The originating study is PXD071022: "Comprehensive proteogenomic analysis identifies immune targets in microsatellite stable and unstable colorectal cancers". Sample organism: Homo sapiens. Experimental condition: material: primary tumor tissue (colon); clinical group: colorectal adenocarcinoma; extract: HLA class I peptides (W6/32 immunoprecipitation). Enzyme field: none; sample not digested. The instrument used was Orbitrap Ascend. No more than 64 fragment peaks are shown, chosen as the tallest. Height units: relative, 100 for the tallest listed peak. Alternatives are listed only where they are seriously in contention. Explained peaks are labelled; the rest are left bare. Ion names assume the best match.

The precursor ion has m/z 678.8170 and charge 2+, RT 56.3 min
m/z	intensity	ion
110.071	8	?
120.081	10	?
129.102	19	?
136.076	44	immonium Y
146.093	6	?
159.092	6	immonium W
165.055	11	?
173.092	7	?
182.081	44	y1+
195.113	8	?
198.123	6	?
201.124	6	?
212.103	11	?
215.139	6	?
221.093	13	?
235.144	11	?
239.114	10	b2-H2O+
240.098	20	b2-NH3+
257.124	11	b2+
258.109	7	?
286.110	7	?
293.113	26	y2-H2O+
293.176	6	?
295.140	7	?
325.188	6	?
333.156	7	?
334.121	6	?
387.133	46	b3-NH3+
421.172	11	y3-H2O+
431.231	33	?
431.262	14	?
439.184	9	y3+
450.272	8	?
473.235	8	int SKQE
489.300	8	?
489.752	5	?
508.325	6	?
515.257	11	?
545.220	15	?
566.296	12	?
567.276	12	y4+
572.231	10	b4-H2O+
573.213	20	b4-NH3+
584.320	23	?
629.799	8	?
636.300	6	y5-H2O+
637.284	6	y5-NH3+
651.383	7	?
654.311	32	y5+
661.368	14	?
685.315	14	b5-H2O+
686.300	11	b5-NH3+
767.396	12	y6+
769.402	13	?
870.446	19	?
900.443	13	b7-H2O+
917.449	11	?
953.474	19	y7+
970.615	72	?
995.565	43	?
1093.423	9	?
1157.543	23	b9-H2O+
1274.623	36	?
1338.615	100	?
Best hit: QQM(ox)WISKQEY
Confidence: confident
Mods: oxidation on M3 | Formula: C60H89N15O19S | Monoisotopic mass: 1355.6180 Da | Precursor mass error: +1.1 ppm | Matched intensity: 39% | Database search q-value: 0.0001 | Neutral mass: 1355.619 Da